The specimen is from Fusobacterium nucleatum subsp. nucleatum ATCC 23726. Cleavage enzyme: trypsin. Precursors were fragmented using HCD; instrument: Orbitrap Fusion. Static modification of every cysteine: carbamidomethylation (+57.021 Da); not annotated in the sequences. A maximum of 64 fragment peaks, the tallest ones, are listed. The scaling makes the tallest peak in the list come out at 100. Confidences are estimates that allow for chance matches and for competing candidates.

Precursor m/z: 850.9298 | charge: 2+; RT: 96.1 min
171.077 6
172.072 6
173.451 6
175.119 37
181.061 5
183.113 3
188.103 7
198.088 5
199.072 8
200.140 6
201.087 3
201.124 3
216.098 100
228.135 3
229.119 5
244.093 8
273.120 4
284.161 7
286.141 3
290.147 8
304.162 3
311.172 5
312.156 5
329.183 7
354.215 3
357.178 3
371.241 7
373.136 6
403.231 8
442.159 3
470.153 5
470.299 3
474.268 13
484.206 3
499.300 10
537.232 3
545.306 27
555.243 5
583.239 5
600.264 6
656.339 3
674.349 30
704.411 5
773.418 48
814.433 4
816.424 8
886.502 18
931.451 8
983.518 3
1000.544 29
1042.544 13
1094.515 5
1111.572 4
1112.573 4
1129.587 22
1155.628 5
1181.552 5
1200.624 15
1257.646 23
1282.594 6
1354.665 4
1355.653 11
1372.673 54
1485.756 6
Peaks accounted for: 175.12: y1, 290.15: y2, 403.23: y3, 474.27: y4, 545.31: y5, 674.35: y6, 773.42: y7, 886.50: y8, 1000.54: y9, 1129.59: y10, 1200.62: y11, 1257.65: y12, 1372.67: y13, 1485.76: y14, 216.10: b2, 329.18: b3, 273.12: y2-17, 656.34: y6-18, 983.52: y9-17, 1111.57: y10-18, 1354.67: y13-18, 1355.65: y13-17, 198.09: b2-18, 199.07: b2-17, 311.17: b3-18, 312.16: b3-17, 484.21: b5-17, 555.24: b6-17, 188.10: a2, 200.14: int NI-28, 201.09: int AE, 201.12: int IN(+0.98)-28, 228.14: int NI, 229.12: int IN(+0.98), 244.09: int EN, 286.14: int IN(+0.98)G, 357.18: int ENI, 373.14: int N(+0.98)GAE, 1112.57: y10-18 isotope
Shortlist:
1. TNIN(+0.98)GAENIVEAAIDR, probability 99%
Mods: deamidation on N4 | Elemental formula: C70H117N21O28 | Monoisotopic mass: 1699.8377 Da | Bonds covered: 14 of 15 | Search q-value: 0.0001 | Protein match: UDP-N-acetylglucosamine 4,6-dehydratase (pseB, D5RFG3) | Location: 107-122 | Residues whose order the peaks leave open: T1-N2